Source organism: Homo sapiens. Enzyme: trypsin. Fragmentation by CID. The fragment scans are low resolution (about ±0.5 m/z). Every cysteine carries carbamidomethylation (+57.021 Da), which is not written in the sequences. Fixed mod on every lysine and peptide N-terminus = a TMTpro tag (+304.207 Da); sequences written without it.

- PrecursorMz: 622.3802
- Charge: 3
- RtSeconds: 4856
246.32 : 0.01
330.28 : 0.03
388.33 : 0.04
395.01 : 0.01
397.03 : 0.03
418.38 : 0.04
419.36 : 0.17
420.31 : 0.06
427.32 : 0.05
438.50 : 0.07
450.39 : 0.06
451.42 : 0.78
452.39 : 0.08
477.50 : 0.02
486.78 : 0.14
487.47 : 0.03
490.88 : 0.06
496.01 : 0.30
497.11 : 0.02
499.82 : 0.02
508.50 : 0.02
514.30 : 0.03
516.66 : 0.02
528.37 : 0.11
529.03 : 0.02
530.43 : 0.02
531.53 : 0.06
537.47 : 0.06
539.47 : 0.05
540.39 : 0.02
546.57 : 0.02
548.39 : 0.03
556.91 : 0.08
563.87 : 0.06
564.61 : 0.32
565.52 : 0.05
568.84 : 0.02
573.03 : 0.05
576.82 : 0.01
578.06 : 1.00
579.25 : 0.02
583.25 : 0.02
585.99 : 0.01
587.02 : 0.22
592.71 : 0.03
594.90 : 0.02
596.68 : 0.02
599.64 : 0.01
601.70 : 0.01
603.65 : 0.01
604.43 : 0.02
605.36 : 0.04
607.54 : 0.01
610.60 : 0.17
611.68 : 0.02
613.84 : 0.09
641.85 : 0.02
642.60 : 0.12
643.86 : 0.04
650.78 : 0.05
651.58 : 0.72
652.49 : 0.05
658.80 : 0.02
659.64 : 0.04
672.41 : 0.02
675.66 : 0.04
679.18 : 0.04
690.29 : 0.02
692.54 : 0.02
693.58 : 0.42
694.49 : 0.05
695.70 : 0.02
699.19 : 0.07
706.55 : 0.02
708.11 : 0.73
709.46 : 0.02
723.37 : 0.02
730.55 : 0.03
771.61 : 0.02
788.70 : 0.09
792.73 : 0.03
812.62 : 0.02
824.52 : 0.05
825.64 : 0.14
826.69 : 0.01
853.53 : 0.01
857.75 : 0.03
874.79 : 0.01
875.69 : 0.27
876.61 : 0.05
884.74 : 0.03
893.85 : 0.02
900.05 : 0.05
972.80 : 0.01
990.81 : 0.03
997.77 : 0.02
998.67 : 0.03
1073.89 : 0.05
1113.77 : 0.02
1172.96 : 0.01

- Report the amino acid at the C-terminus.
  Lysine, written K.

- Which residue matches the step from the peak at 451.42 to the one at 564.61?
  Gap: 113.19 | Match: leucine or isoleucine (L/I) | Residue mass: 113.08

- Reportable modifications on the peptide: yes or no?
  No reportable modification.

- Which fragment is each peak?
  418.38 b_1, 451.42 y_1, 452.39 y_1 iso1, 486.78 b_6++ or y_6-H2O++, 496.01 y_6++, 528.37 b_7-H2O++, 531.53 b_2, 537.47 b_7++, 539.47 y_7++, 546.57 y_2-H2O, 564.61 y_2, 565.52 y_2 iso1, 578.06 b_8-H2O++, 587.02 b_8++, 642.60 b_3-NH3 or b_9-H2O++, 651.58 b_9++, 659.64 b_3, 675.66 y_3-H2O, 693.58 y_3, 694.49 y_3 iso1, 708.11 b_10++, 771.61 b_4-NH3, 788.70 b_4, 792.73 y_4, 875.69 b_5, 876.61 b_5 iso1, 990.81 y_6, 1073.89 b_7

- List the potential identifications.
    LIQESPTVELK: 0.99

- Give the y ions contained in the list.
  y1, y2, y3, y4, y6 and y7.

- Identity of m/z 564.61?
  m/z: 564.61 | Ion: y_2 | Description: the last 2 residues (LK), charge 1+

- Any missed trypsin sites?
  Count: 0.